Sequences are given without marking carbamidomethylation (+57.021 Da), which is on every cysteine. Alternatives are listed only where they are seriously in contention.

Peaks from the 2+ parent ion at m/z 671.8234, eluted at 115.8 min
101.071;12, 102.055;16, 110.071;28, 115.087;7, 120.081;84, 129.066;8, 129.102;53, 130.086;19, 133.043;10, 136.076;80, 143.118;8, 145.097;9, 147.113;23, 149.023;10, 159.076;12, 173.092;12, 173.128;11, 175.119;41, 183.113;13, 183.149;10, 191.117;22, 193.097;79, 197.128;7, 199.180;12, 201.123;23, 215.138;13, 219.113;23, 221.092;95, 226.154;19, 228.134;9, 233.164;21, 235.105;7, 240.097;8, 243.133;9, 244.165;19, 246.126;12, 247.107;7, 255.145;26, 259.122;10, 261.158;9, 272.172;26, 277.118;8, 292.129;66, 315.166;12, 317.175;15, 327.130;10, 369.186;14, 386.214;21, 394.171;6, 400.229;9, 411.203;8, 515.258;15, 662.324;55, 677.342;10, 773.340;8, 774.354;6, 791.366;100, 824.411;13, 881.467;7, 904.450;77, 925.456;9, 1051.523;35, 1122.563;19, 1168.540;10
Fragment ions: {"y1+ +R": 175.12, "y2+ +P": 272.17, "y3+ +N": 386.21, "y4+ +E": 515.26, "y5+ +F": 662.32, "y6+ +E": 791.37, "y7+ +I": 904.45, "y8+ +F": 1051.52, "y9+ +A": 1122.56, "b2+ +GY": 221.09, "b3+ +A": 292.13, "b10+": 1168.54, "y2-NH3+": 255.15, "y3-NH3+": 369.19, "a2+": 193.10, "int. AF-CO": 191.12, "int. IE-CO": 215.14, "int. AF": 219.11, "int. FI-CO": 233.16, "int. IE": 243.13, "int. FI": 261.16, "int. EF": 277.12, "immonium E": 102.06, "immonium F": 120.08, "immonium Y": 136.08}
Plausible peptides:
1) GYAFIEFENPR (0.99)
Molecular formula: C63H87N15O18 | Precursor error: -2.3 ppm | Cleavages seen: 9 of 10 | Source protein: Putative serine/arginine rich splicing factor (A0A3Q0KE47) | Species: Schistosoma mansoni | Measured neutral mass: 1341.632 Da | Stretches of unproven order: G1-Y2

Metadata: This one is from Schistosoma mansoni. Conditions of this sample: material: male posterior third (back end); time: adult, 45 days after mouse infection; sex: male. The digestion used trypsin.